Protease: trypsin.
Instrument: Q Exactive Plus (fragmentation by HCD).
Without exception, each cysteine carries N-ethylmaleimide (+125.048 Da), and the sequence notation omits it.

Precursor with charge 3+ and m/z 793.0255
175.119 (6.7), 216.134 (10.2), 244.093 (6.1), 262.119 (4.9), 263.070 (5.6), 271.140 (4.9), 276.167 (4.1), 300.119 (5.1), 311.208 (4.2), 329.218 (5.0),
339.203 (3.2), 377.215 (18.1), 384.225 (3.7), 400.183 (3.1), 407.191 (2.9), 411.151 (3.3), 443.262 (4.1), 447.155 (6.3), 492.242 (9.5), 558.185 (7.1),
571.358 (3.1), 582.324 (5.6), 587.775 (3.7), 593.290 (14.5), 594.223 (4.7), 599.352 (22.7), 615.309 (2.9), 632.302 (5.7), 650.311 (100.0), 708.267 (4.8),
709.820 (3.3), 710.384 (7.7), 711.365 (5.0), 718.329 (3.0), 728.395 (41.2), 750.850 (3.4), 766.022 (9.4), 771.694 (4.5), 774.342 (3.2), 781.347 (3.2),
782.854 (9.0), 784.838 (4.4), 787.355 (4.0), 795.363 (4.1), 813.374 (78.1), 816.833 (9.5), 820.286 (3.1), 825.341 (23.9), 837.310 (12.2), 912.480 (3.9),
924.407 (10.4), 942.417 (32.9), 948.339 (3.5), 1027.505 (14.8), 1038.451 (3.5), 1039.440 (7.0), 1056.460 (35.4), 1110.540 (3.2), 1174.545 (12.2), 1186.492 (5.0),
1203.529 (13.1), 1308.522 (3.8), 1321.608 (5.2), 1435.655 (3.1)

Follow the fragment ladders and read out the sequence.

At charge 3+, a precursor m/z of 793.0255 gives a neutral mass of 2376.055 Da.

From the C-terminus, the y series, with water plus one proton (19.018) as its origin:
y1 175.119: +156.101 = R
y2 276.167: +101.048 = T
y3 377.215: +101.048 = T
y4 492.242: +115.027 = D
y5 593.290: +101.048 = T
y6 650.311: +57.021 = G
y7 813.374: +163.063 = Y
y8 942.417: +129.043 = E
y9 1056.460: +114.043 = N
y10 1203.529: +147.069 = F
MH+ exceeds the last y ion by 1173.53, corresponding to an unread stretch

The b-ion series, read from the N-terminus, with a start of 1.007 (one proton):
b2 216.134: +215.127 = a gap, perhaps K + S
b3 329.218: +113.084 = L/I
b4 443.262: +114.044 = N
b ion 599.352: +156.090 = a gap, perhaps R, or G + V
b ion 728.395: +129.043 = E
b ion 912.480: +184.085 = a gap, perhaps P + S
b ion 1027.505: +115.025 = D
b ion 1174.545: +147.040 = M(+15.99)
b ion 1321.608: +147.063 = F
b ion 1435.655: +114.047 = N

Together the steps give <215.127>LN<156.090>E<184.085>DM[Oxidation]FNEYGTDTTR, with each open stretch written as its mass. L is written for L/I.

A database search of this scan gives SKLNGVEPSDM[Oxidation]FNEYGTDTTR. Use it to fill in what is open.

Gap 215.127 -> SK (215.127)
Gap 156.090 -> GV (156.090)
Gap 184.085 -> PS (184.085)
Calculated mass 2376.054 Da; observed 2376.055 Da.

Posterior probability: 99%
Matched peaks: {"y_1": 175.119, "b_2": 216.134, "int(NE)": 244.093, "int(FN)": 262.119, "int(DM[Oxidation])": 263.070, "int(NGV)": 271.140, "y_2": 276.167, "int(PSD)": 300.119, "b_3-H2O": 311.208, "b_3": 329.218, "y_3": 377.215, "int(LNGV)": 384.225, "int(NGVE)": 400.183, "y_7^2": 407.191, "b_4": 443.262, "int(PSDM[Oxidation])": 447.155, "y_4": 492.242, "a_6": 571.358, "b_6-NH3": 582.324, "b_11^2": 587.775, "y_5": 593.290, "int(PSDM[Oxidation]F)": 594.223, "b_6": 599.352, "y_6-H2O": 632.302, "y_6": 650.311, "int(PSDM[Oxidation]FN)": 708.267, "b_13-NH3^2": 709.820, "b_7-H2O": 710.384, "b_7-NH3": 711.365, "b_13^2": 718.329, "b_7": 728.395, "parent-CH4SO^3": 771.694, "b_14-NH3^2": 774.342, "b_14^2": 782.854, "parent-NH3^3": 787.355, "y_7-H2O": 795.363, "y_7": 813.374, "y_14-NH3^2": 816.833, "y_14^2": 825.341, "b_9": 912.480, "y_8-H2O": 924.407, "y_8": 942.417, "b_10": 1027.505, "y_9-H2O": 1038.451, "y_9-NH3": 1039.440, "y_9": 1056.460, "b_11-CH4SO": 1110.540, "b_11": 1174.545, "y_10-NH3": 1186.492, "y_10": 1203.529, "b_12": 1321.608, "b_13": 1435.655}